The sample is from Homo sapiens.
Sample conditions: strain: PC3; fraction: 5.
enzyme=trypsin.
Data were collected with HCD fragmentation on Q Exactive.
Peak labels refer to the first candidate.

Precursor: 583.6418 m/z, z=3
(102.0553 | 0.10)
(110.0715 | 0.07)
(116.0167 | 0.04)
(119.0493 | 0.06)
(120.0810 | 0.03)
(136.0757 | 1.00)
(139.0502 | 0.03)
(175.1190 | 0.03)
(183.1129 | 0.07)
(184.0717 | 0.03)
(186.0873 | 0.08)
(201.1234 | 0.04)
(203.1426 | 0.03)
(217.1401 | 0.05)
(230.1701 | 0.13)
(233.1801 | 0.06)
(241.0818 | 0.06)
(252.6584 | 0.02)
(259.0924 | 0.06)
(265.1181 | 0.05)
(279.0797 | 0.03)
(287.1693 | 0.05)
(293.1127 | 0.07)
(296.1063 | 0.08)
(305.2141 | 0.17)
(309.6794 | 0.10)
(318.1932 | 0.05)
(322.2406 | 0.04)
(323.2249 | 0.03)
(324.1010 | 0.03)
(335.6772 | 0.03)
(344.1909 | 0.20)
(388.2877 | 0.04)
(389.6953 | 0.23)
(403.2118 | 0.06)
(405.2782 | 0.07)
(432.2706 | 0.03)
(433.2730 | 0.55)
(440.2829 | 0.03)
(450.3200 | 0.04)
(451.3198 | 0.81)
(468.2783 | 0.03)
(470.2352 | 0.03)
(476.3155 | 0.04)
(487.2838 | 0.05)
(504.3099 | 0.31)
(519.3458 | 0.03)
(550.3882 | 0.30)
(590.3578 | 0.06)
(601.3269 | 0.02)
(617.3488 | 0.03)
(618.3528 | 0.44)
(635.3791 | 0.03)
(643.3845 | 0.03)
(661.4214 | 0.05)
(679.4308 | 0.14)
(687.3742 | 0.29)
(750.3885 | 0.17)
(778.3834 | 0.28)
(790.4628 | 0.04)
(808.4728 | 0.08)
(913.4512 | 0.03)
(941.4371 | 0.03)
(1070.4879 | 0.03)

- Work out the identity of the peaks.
  y1 +K[+304.2071] at 451.3198; y2 +V at 550.3882; y3 +E at 679.4308; y4 +E at 808.4728; b1 +[+304.2071]-Q at 433.2730; b2 +A at 504.3099; b3 +N at 618.3528; b4 +C[+57.0215] at 778.3834; b6 +YE at 1070.4879; y3-H2O at 661.4214; y4-H2O at 790.4628; b2-NH3 at 487.2838; b3-NH3 at 601.3269; a1 at 405.2782; a2 at 476.3155; a3 at 590.3578; a4 at 750.3885; internal-AN at 186.0873; internal-EE-H2O at 241.0818; internal-EE at 259.0924; internal-YE-CO at 265.1181; internal-YE at 293.1127; internal-C[+57.0215]Y-CO at 296.1063; internal-C[+57.0215]Y at 324.1010; Imm-E at 102.0553; Imm-Y at 136.0757; tag ion at 305.2141

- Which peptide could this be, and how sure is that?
  [+304.2071]-QANC[+57.0215]YEEVK[+304.2071] (confidence 0.99)

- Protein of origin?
  Cofilin-1 (CFL1, P23528), residues 136 to 144.

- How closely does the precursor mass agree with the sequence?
  Error -1.4 ppm vs. calculated m/z 583.6426.